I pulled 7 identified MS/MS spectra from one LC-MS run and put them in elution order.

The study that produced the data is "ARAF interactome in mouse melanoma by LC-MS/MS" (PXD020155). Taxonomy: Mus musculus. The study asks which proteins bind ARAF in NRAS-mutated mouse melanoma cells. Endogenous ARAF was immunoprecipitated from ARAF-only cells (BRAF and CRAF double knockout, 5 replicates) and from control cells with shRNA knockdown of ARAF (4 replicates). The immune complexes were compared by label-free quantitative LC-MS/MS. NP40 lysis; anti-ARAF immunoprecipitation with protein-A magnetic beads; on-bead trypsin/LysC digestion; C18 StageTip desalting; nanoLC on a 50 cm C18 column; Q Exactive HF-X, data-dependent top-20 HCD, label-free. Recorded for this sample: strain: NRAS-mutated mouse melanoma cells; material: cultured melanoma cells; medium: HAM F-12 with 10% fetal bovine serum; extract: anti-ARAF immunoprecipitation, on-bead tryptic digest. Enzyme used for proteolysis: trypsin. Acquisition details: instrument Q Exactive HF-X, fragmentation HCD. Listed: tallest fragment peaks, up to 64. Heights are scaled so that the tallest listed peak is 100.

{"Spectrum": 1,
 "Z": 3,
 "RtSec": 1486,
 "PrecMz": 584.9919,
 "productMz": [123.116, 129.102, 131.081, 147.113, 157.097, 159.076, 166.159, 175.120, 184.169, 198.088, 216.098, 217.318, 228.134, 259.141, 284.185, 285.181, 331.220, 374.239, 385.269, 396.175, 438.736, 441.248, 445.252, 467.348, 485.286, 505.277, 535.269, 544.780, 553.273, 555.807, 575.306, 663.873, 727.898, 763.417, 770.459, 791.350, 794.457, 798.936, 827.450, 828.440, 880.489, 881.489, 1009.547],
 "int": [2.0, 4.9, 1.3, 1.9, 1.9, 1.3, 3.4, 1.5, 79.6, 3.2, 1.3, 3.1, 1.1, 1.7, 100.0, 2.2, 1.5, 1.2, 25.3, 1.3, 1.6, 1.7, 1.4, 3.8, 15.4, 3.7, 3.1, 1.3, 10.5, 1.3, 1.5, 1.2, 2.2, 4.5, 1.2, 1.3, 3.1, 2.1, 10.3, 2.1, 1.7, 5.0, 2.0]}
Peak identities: 147.113 = y1 +K | 727.898 = y12^2+ | 763.417 = y13^2+ +A | 798.936 = y14^2+ +A | 827.450 = y15^2+ +G | 157.097 = b2 +VG | 228.134 = b3 +A | 129.102 = a2
Top hit: VGAAEEELHKSRVTVK
Conf.: good
Alternative assignments: nothing close
Chemical formula: C75H129N23O25
Error: +0.5 ppm
From protein: Ribosome-binding protein 1 (Rrbp1, Q99PL5)
Measured neutral mass: 1751.954 Da

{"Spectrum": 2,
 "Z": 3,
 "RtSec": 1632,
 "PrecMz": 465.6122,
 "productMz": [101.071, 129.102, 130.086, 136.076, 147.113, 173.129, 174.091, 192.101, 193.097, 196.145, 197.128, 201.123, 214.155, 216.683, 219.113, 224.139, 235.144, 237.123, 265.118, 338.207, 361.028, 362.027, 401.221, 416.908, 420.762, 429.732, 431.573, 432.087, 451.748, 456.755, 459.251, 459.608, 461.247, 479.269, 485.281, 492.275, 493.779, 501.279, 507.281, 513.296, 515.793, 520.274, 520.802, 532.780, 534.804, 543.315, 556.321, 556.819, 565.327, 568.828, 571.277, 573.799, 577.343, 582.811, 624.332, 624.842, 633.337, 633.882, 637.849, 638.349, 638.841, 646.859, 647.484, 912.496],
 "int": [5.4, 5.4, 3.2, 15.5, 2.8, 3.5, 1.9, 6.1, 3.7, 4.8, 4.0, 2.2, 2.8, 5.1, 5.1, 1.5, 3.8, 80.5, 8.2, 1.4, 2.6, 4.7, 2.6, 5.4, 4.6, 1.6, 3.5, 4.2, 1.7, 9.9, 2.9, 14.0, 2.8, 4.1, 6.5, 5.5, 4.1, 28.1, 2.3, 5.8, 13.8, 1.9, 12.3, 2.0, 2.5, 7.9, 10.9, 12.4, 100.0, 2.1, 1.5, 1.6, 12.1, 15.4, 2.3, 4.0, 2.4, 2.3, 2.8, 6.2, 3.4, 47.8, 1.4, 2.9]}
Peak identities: 147.113 = y1 +K | 420.762 = y7^2+ | 485.281 = y8^2+ +E | 520.802 = y9^2+ +A | 577.343 = y10^2+ +L | 633.882 = y11^2+ +L | 129.102 = y1-H2O | 130.086 = y1-NH3 | 568.828 = y10-NH3^2+ | 224.139 = b2-H2O | 338.207 = b3-NH3 | 101.071 = a1 | 214.155 = a2 | 459.608 = precursor-H2O^3+
Top hit: QLLAEGINRPRK
Conf.: good
Alternative assignments: nothing close
Chemical formula: C60H107N21O17
Error: -0.4 ppm
From protein: DNA topoisomerase 3-beta-1 (Top3b, Q9Z321)
Measured neutral mass: 1393.815 Da

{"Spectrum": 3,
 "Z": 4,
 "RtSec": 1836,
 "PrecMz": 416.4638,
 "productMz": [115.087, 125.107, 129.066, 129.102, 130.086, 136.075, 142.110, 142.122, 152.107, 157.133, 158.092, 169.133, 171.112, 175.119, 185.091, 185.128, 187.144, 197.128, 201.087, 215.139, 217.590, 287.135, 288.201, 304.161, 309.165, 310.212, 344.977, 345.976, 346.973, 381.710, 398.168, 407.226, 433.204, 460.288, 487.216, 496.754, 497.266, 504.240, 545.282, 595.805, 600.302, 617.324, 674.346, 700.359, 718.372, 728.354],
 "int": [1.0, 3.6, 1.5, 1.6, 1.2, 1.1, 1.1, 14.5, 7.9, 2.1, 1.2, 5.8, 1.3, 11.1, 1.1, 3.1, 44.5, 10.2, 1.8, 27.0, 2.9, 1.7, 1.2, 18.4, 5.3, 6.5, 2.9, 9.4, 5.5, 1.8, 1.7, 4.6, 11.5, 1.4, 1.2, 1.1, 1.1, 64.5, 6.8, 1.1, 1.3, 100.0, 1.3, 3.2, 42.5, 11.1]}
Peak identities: 175.119 = y1 +R | 381.710 = y5^2+ | 496.754 = y7^2+ +TE | 545.282 = y8^2+ +P | 595.805 = y9^2+ +T | 129.066 = b2 +GA | 158.092 = y1-NH3
Top hit: GAAATTTPTEHRFFR
Conf.: good
Alternative assignments: nothing close
Chemical formula: C73H111N23O22
Error: -0.8 ppm
From protein: Serine/threonine-protein kinase WNK1 (Wnk1, P83741)
Measured neutral mass: 1661.826 Da

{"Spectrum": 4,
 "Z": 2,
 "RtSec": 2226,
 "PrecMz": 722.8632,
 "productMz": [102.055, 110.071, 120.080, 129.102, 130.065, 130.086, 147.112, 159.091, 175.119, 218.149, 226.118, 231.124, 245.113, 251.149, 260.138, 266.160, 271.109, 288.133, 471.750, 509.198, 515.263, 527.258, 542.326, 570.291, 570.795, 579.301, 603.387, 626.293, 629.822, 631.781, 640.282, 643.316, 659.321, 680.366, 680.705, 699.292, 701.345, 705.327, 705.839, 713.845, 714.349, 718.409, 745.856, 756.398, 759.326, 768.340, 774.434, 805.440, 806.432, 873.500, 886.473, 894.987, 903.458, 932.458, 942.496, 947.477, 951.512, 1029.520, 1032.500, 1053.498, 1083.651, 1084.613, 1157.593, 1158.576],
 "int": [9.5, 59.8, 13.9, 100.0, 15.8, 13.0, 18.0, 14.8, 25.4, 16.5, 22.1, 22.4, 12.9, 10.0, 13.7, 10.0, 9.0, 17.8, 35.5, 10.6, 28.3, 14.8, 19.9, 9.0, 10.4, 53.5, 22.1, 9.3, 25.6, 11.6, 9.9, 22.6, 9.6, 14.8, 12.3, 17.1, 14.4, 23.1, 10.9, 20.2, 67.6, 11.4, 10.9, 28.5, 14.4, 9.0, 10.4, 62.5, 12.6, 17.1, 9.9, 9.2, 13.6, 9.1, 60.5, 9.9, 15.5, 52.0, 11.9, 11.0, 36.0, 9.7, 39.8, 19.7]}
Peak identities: 175.119 = y1 +R | 603.387 = y5 | 718.409 = y6 +D | 805.440 = y7 +S | 942.496 = y8 +H | 471.750 = y8^2+ | 1157.593 = y10 +SQ | 579.301 = y10^2+ | 629.822 = y11^2+ +T | 288.133 = b2 +WT | 640.282 = b5 +SQH | 570.291 = y10-H2O^2+ | 260.138 = a2 | 714.349 = precursor-NH3^2+ | 110.071 = imm(H) | 159.091 = imm(W) | 570.795 = y10-H2O^2+ isotope
Top hit: WTSQHSDTLTLR
Conf.: firm
Alternative assignments: nothing close
Chemical formula: C62H97N19O21
Error: +0.8 ppm
From protein: La-related protein 1 (Larp1, Q6ZQ58)
Measured neutral mass: 1443.712 Da

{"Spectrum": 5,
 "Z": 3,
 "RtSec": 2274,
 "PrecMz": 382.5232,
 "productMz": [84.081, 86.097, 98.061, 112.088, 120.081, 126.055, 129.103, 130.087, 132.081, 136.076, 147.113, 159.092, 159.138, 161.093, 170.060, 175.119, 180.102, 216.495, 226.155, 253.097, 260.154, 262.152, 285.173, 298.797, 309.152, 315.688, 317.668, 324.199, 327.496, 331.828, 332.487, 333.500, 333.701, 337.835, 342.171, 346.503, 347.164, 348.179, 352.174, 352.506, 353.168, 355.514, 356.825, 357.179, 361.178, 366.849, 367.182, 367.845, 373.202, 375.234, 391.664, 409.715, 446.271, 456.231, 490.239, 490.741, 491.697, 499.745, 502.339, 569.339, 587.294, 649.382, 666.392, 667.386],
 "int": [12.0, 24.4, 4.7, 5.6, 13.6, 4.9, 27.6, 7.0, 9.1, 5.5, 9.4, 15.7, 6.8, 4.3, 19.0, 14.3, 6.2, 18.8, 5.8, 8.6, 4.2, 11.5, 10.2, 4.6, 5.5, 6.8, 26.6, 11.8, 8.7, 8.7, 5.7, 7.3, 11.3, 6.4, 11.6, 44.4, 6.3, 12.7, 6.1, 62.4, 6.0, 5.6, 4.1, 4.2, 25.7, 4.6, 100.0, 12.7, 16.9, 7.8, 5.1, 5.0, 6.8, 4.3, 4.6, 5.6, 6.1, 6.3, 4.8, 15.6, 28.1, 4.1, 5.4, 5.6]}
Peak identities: 175.119 = y1 +R | 490.239 = y3 +WE | 587.294 = y4 +P | 84.081 = imm(K-NH3) | 112.088 = imm(R-NH3) | 159.092 = imm(W)
Top hit: WM(ox)PKPWER
Conf.: good
Alternative assignments: nothing close
Chemical formula: C54H76N14O12S
Error: -0.9 ppm
From protein: Protein PRRC2A (Prrc2a, Q7TSC1)
Measured neutral mass: 1144.548 Da

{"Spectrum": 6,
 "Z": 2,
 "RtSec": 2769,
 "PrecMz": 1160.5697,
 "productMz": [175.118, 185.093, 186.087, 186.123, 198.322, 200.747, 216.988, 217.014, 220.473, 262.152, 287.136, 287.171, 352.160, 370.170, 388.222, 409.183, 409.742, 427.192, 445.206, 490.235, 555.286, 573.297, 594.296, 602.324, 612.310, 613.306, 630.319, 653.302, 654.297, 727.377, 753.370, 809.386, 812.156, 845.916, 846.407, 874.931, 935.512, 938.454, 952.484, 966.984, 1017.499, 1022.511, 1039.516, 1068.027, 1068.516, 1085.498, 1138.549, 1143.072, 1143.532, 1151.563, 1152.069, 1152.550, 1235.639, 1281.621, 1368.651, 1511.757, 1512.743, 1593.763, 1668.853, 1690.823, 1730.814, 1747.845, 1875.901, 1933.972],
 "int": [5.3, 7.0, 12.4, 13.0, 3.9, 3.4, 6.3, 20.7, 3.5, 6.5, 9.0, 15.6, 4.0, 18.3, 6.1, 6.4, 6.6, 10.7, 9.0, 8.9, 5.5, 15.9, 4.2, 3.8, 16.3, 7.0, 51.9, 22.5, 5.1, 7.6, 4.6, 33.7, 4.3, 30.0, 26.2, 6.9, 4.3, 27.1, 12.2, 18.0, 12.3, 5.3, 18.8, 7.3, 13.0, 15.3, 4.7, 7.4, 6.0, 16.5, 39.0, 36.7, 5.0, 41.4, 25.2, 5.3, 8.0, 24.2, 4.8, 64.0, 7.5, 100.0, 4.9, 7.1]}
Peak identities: 175.118 = y1 +R | 262.152 = y2 +S | 490.235 = y4 +NN | 653.302 = y5 +Y | 809.386 = y7 +GV | 1085.498 = y9 +FE | 1281.621 = y11 +PV | 1368.651 = y12 +S | 1593.763 = y14 +PQ | 1690.823 = y15 +P | 845.916 = y15^2+ | 1747.845 = y16 +G | 1875.901 = y17 +K | 938.454 = y17^2+ | 966.984 = y18^2+ +G | 1017.499 = y19^2+ +T | 1068.027 = y20^2+ +T | 186.087 = b2 +GQ | 287.136 = b3 +T | 445.206 = b5 +TG | 573.297 = b6 +K | 630.319 = b7 +G | 727.377 = b8 +P | 952.484 = b10 +PQ | 1039.516 = b11 +S | 1235.639 = b13 +PV | 1511.757 = b15 +FE | 1730.814 = y16-NH3 | 370.170 = b4-H2O | 427.192 = b5-H2O | 555.286 = b6-H2O | 612.310 = b7-H2O | 613.306 = b7-NH3 | 602.324 = a7 | 1151.563 = precursor-H2O^2+ | 1152.069 = precursor-NH3^2+ | 185.093 = int. SP | 186.123 = int. GK | 287.171 = int. TGK
Top hit: GQTTGKGPPQSPVFEGVYNNSR
Conf.: firm
Alternative assignments: nothing close
Chemical formula: C100H154N30O34
Error: +0.2 ppm
From protein: Ataxin-2-like protein (Atxn2l, Q7TQH0)
Measured neutral mass: 2319.125 Da

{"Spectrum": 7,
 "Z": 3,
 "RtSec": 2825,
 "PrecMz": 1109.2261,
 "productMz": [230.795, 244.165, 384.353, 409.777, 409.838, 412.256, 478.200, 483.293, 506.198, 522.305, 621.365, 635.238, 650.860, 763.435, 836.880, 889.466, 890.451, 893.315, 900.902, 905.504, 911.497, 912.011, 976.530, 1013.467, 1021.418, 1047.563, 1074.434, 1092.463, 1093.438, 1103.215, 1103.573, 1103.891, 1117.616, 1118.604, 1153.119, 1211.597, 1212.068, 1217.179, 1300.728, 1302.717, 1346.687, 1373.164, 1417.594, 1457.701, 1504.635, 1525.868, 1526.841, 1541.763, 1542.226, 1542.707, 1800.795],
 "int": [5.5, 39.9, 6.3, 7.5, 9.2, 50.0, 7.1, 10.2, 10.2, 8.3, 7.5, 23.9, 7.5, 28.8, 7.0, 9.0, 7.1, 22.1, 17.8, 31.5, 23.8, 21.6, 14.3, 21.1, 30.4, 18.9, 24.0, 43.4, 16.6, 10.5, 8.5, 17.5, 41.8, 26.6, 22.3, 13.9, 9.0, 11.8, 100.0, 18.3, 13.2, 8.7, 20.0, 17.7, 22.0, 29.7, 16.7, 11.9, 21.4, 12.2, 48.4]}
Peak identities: 244.165 = y2 +PK | 412.256 = y4 +PA | 483.293 = y5 +A | 905.504 = y9 | 976.530 = y10 +A | 1047.563 = y11 +A | 1300.728 = y14 +PGV | 650.860 = y14^2+ | 1525.868 = y16 +PK | 763.435 = y16^2+ | 911.497 = y19^2+ +PAQ | 1117.616 = y23^2+ | 1153.119 = y24^2+ +A | 1217.179 = y25^2+ +K | 506.198 = b4 | 635.238 = b5 +E | 893.315 = b7 +EE | 1021.418 = b8 +K | 1092.463 = b9 +A | 1504.635 = b13 | 836.880 = b15^2+ +PA | 1800.795 = b16 +Q | 900.902 = b16^2+ | 1013.467 = b18^2+ +PK | 1457.701 = b28^2+ | 1541.763 = b30^2+ +PA | 1074.434 = b9-H2O | 478.200 = a4 | 1103.215 = precursor-H2O^3+ | 1103.573 = precursor-NH3^3+ | 522.305 = int. PAQPK
Top hit: (pyro)-QEQHEEEKAPEVSPAQPKPGVAAPPEVAPAPK
Conf.: good
Alternative assignments: nothing close
Chemical formula: C147H229N39O49
Error: -1.9 ppm
From protein: Protein PRRC2C (Prrc2c, Q3TLH4)
Measured neutral mass: 3324.656 Da